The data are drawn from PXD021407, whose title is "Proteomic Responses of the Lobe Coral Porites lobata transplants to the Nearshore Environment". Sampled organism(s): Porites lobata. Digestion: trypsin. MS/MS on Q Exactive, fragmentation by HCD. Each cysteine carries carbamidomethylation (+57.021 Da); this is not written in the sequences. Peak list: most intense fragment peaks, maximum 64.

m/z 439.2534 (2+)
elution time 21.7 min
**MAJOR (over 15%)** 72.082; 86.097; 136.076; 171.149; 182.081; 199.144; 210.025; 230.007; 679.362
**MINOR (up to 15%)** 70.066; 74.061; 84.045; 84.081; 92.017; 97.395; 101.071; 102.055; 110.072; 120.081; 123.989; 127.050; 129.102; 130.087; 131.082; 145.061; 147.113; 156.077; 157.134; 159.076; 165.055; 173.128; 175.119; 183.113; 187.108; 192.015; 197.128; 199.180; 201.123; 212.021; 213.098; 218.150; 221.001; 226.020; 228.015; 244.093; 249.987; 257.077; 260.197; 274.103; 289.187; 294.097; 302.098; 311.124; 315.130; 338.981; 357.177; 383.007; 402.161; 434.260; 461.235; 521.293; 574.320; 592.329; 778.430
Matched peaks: imm(V) (72.08) | imm(K-NH3) (84.08) | imm(L/I) (86.10) | y1-H2O (129.10) | y1-NH3 (130.09) | internal SA-CO (131.08) | y1 (147.11) | internal SA (159.08) | a2 (171.15) | internal SI-CO (173.13) | internal SI-H2O (183.11) | internal VS (187.11) | b2 (199.14) | internal SI (201.12) | y2 (260.20) | y4 (434.26) | y5 (521.29) | y6-H2O (574.32) | y6 (592.33) | y7 (679.36) | y8 (778.43)
Top candidate: VVSASSSIK
Match probability: 0.99
Modified residues: none
Molecular formula: C37H68N10O14
Theoretical neutral mass: 876.4916 Da
Error: +0.7 ppm
Bonds covered: 7 of 8
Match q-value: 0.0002
Stretches of unproven order: none